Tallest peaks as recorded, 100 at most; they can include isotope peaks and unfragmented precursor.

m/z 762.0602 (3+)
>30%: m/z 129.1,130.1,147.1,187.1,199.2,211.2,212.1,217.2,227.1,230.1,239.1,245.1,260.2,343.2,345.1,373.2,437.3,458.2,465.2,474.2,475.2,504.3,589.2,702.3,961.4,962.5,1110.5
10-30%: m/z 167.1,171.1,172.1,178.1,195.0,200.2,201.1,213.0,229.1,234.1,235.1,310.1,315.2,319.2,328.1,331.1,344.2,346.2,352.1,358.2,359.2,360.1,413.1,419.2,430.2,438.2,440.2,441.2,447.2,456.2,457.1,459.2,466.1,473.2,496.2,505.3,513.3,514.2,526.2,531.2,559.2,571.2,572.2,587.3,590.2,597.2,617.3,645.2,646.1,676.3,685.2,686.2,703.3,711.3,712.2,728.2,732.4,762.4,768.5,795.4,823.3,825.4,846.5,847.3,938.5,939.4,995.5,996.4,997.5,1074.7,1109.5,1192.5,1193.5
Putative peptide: IITHPNFNGNTLDNDIMLIK at M+1
Assignment confidence: probable, 90%
Alternatives: LM[Oxidation]KEDGTTLHDGFHDLVVLK [outside chance, 5%]
Another sequence also explains some of the peaks.
Monoisotopic mass: 2282.1729 Da; Explained intensity: 28%; Cleavages seen: 13 of 19
Peaks accounted for, assuming the first: 147.1 -> y1, 260.2 -> y2, 373.2 -> y3, 187.1 -> y3^2+, 504.3 -> y4, 617.3 -> y5, 732.4 -> y6, 846.5 -> y7, 961.4 -> y8, 1074.7 -> y9, 227.1 -> b2, 465.2 -> b4, 676.3 -> b6, 823.3 -> b7, 129.1 -> y1-H2O, 447.2 -> b4-H2O, 199.2 -> a2, 795.4 -> a7 or y14-H2O^2+, 466.1 -> b4 M+1, 505.3 -> y4 M+1, 962.5 -> y8 M+1

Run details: Taxonomy: Homo sapiens. Recorded for this sample: strain: P3HR-1 ZHT/RHT (Burkitt lymphoma B cell line, type II EBV); material: cells; genotype: doxycycline-inducible HA-tagged EBV ORF; treatment: lytic induction (4-hydroxytamoxifen 400 nM and sodium butyrate 500 µM) plus doxycycline 5 µg/ml bait induction; time: 24 h lytic induction, 15 h doxycycline; medium: RPMI-1640 with 10% FBS; extract: anti-HA affinity purification, HA peptide elution. Peptides were produced with trypsin as the protease. Mass spectrometer: Orbitrap Fusion Lumos. Fragmentation method: HCD. Fragment m/z values are accurate only to about 0.5.